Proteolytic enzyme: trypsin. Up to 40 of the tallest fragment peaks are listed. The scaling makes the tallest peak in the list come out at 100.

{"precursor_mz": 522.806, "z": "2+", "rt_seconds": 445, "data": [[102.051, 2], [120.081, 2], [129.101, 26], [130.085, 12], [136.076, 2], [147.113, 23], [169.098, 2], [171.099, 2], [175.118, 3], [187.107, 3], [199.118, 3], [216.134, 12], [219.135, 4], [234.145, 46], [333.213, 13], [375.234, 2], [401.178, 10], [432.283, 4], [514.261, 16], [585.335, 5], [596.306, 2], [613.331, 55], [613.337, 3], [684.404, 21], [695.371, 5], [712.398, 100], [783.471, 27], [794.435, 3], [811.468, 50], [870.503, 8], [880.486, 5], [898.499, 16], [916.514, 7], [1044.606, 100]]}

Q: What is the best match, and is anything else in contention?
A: REDLVVVSK (prob. 99%)

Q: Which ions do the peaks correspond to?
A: 147.11 y1+, 234.15 y2+, 333.21 y3+, 432.28 y4+, 401.18 b3+, 514.26 b4+, 613.33 b5+, 712.40 b6+, 811.47 b7+, 898.50 b8+, 129.10 y1-H2O+, 130.09 y1-NH3+, 216.13 y2-H2O+, 596.31 b5-NH3+, 695.37 b6-NH3+, 794.44 b7-NH3+, 880.49 b8-H2O+, 585.34 a5+, 684.40 a6+, 783.47 a7+, 870.50 a8+, 1044.61 precursor+, 169.10 int. VS-H2O, 187.11 int. VS